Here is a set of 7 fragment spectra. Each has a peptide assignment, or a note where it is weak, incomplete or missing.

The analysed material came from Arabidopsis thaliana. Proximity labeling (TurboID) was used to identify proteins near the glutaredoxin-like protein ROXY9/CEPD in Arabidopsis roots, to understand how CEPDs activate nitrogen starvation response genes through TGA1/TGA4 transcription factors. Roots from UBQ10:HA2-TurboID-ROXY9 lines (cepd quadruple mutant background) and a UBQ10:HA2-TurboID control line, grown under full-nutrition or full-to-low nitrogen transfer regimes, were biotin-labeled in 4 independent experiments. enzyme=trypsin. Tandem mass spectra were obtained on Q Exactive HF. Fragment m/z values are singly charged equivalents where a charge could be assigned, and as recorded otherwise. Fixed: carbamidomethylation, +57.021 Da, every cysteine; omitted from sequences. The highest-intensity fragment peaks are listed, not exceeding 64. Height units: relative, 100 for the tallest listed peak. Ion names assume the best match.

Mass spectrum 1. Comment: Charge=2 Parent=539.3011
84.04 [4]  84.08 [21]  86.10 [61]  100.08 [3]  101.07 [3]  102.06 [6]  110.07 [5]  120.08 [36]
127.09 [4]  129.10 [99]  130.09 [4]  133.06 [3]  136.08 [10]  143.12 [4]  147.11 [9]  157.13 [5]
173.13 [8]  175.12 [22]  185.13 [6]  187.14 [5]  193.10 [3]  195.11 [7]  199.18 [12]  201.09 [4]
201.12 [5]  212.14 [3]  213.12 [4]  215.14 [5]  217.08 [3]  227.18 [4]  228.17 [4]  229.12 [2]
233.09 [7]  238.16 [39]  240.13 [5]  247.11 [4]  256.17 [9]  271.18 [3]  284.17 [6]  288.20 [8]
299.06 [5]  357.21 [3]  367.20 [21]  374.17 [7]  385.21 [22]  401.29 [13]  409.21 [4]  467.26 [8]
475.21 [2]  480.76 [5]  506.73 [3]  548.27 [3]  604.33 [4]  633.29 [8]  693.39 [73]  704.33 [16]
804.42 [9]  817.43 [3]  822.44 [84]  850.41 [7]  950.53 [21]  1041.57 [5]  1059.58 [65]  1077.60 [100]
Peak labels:
175.12: y1 +R
288.20: y2 +L
401.29: y3 +L
693.39: y5 +YE
822.44: y6 +E
950.53: y7 +K
256.17: b2 +[+27.9949]-VK
385.21: b3 +E
548.27: b4 +Y
271.18: y2-NH3
804.42: y6-H2O
467.26: y7-NH3^2
238.16: b2-H2O
367.20: b3-H2O
100.08: a1
228.17: a2
357.21: a3
1077.60: precursor
199.18: internal LL-CO
227.18: internal LL
84.04: imm. E-H2O
84.08: imm. K-NH3
86.10: imm. L/I
102.06: imm. E
136.08: imm. Y
First choice: [+27.9949]-VKEYELLR
Match confidence: good, 85%
Elemental formula: C49H80N12O15 | Calculated mass: 1076.5866 Da | Bond coverage: 7 of 7

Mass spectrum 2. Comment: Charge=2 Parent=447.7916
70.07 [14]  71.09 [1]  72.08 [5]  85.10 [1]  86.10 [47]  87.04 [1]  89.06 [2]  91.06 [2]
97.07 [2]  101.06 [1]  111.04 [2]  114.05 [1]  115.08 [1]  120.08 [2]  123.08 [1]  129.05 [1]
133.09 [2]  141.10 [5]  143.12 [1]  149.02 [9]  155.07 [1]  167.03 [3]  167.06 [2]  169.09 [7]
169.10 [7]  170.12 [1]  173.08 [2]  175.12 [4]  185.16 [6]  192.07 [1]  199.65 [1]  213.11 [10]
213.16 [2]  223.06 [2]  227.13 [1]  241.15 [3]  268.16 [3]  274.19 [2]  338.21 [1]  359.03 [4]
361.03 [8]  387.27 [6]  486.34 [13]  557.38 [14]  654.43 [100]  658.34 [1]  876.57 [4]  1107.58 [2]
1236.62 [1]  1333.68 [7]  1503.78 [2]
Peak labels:
175.12: y1 +R
274.19: y2 +V
387.27: y3 +I
486.34: y4 +V
557.38: y5 +A
654.43: y6 +P
241.15: b2 +[+27.9949]-VL
338.21: b3 +P
213.16: a2
141.10: internal PA-CO
169.10: internal PA
268.16: internal PAV
70.07: imm. P
72.08: imm. V
86.10: imm. L/I
First choice: [+27.9949]-VLPAVIVR
Match confidence: good, 85%
Elemental formula: C42H75N11O10 | Calculated mass: 893.5698 Da | Bond coverage: 6 of 7

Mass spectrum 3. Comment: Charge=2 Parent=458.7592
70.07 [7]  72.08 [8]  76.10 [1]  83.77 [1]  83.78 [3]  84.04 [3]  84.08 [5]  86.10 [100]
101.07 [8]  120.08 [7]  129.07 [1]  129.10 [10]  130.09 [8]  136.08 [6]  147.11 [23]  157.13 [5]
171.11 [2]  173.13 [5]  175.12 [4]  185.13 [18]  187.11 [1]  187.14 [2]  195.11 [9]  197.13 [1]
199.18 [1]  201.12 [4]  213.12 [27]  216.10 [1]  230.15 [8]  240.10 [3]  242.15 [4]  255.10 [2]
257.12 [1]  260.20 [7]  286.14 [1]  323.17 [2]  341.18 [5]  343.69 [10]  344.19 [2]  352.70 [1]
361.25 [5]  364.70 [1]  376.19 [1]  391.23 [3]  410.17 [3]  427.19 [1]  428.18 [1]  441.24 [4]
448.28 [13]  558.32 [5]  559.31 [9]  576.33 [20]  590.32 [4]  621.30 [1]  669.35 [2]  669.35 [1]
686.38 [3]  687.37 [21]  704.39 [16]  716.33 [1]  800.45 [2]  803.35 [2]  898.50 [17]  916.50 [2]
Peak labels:
147.11: y1 +K
260.20: y2 +L
361.25: y3 +T
448.28: y4 +S
576.33: y5 +Q
704.39: y6 +Q
352.70: y6^2
213.12: b2 +[+27.9949]-AL
341.18: b3 +Q
129.10: y1-H2O
130.09: y1-NH3
558.32: y5-H2O
559.31: y5-NH3
686.38: y6-H2O
687.37: y6-NH3
343.69: y6-H2O^2
344.19: y6-NH3^2
800.45: y7-NH3
195.11: b2-H2O
323.17: b3-H2O
185.13: a2
916.50: precursor
216.10: internal QS
242.15: internal LQ
257.12: internal QQ
84.04: imm. Q-NH3
84.08: imm. K-NH3
86.10: imm. L/I
101.07: imm. Q
First choice: [+27.9949]-ALQQSTLK
Match confidence: fair, 75%

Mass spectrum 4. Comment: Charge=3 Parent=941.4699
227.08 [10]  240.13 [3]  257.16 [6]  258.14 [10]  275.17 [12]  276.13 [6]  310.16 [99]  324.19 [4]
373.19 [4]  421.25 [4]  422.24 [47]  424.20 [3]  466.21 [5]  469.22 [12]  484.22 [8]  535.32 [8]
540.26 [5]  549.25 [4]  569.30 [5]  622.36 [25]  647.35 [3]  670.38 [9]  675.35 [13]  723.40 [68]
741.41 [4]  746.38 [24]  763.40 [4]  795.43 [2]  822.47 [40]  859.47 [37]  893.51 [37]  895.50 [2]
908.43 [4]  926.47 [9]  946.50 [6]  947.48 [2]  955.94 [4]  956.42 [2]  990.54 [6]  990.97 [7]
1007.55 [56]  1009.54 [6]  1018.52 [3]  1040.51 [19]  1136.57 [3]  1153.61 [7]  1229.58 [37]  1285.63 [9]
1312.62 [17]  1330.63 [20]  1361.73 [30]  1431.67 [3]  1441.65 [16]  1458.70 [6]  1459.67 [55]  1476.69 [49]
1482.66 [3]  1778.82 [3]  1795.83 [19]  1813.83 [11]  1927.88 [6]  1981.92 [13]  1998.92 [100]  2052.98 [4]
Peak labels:
421.25: y3 +FVR
763.40: y6 +DQV
926.47: y7 +Y
1040.51: y8 +N
1153.61: y9 +L
1927.88: y16
795.43: b9
257.16: y2-NH3
746.38: y6-NH3
1136.57: y9-NH3
1795.83: y15-NH3
955.94: y16-NH3^2
First choice: GQPVGTLAAVDNTTDEVLNYDQVFVR via the M+1 peak
Match confidence: tentative, 55%
Alternatives: GQPVGTLAAVDN[+0.9840]TTDEVLNYDQVFVR [speculative, 15%]

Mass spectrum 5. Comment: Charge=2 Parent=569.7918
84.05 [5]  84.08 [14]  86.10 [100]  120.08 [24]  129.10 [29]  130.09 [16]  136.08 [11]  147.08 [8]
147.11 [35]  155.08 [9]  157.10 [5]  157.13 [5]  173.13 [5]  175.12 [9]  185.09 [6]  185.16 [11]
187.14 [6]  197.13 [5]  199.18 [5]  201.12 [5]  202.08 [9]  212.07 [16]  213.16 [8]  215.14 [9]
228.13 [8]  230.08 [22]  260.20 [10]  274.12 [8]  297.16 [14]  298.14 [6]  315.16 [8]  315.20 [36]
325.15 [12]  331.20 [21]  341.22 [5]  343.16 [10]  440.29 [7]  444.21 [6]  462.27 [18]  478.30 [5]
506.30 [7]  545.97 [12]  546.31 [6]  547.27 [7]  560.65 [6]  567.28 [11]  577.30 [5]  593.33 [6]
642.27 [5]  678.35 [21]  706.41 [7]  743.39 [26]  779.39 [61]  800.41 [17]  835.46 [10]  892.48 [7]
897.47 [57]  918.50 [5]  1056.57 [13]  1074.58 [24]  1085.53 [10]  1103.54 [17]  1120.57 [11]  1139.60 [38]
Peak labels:
147.11: y1 +K
260.20: y2 +L
478.30: y4 +AF
593.33: y5 +D
706.41: y6 +L
835.46: y7 +E
157.10: b1 +[+27.9949]-K
130.09: y1-NH3
918.50: y8-CH4SO
129.10: a1
84.05: imm. E-H2O
84.08: imm. K-NH3
86.10: imm. L/I
120.08: imm. F
First choice: [+27.9949]-KM[+15.9949]ELDAFLK
Match confidence: tentative, 55%
Alternatives: K[+27.9949]M[+15.9949]ELDAFLK [speculative, 15%]

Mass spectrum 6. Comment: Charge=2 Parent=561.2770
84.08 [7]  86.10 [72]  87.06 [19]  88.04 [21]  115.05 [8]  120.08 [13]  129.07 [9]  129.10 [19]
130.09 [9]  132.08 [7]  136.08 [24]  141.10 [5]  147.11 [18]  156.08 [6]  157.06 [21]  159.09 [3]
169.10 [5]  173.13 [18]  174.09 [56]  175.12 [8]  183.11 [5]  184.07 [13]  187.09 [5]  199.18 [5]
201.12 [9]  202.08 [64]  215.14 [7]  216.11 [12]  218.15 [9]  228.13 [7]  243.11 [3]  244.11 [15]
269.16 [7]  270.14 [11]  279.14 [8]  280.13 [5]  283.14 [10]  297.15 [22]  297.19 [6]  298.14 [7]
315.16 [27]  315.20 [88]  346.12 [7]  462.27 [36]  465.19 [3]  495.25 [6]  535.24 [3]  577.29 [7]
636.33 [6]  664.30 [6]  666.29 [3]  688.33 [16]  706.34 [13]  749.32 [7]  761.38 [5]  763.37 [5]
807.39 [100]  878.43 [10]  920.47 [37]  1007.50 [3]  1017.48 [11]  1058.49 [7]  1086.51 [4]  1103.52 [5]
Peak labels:
147.11: y1 +K
218.15: y2 +A
315.20: y3 +P
462.27: y4 +F
577.29: y5 +D
706.34: y6 +T[+27.9949]
807.39: y7 +T
920.47: y8 +L
1007.50: y9 +S
202.08: b2 +NS
315.16: b3 +L
129.10: y1-H2O
130.09: y1-NH3
201.12: y2-NH3
297.19: y3-H2O
688.33: y6-H2O
495.25: y9-H2O^2
184.07: b2-H2O
297.15: b3-H2O
298.14: b3-NH3
87.06: a1
174.09: a2
141.10: internal PA-CO
169.10: internal PA
215.14: internal LT
346.12: internal TT[+27.9949]D
84.08: imm. K-NH3
86.10: imm. L/I
88.04: imm. D
120.08: imm. F
First choice: NSLTT[+27.9949]DFPAK
Match confidence: good, 90%
Elemental formula: C49H76N12O18 | Calculated mass: 1120.5401 Da | Bond coverage: 9 of 9

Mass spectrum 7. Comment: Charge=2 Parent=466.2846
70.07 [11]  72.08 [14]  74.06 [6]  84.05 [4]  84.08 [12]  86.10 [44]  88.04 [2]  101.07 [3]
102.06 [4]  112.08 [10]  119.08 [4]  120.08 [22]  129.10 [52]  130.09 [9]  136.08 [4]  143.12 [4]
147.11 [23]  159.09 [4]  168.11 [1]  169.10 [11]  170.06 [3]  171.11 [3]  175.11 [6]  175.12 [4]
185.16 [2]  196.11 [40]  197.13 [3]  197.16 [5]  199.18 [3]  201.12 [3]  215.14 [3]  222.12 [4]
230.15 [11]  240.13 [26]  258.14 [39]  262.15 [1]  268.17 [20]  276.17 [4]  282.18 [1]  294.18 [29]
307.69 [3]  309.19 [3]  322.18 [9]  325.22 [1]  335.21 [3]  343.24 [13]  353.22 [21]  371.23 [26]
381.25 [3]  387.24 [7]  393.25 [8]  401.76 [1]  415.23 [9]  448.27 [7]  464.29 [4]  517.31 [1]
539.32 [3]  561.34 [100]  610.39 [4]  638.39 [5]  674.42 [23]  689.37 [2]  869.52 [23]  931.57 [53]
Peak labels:
147.11: y1 +K
294.18: y2 +F
393.25: y3 +V
464.29: y4 +A
561.34: y5 +P
674.42: y6 +I
401.76: y7^2 +K
258.14: b2 +[+27.9949]-TK
371.23: b3 +I
539.32: b5 +PA
638.39: b6 +V
129.10: y1-H2O
130.09: y1-NH3
276.17: y2-H2O
240.13: b2-H2O
353.22: b3-H2O
102.06: a1
230.15: a2
343.24: a3
610.39: a6
931.57: precursor
143.12: internal AV-CO
169.10: internal PA
171.11: internal AV
268.17: internal PAV
282.18: internal IPA
381.25: internal IPAV
415.23: internal PAVF
70.07: imm. P
72.08: imm. V
74.06: imm. T
84.08: imm. K-NH3
86.10: imm. L/I
120.08: imm. F
First choice: [+27.9949]-TKIPAVFK
Match confidence: fair, 65%
Alternatives: T[+27.9949]KIPAVFK [speculative, 20%]
Taxon: Bos taurus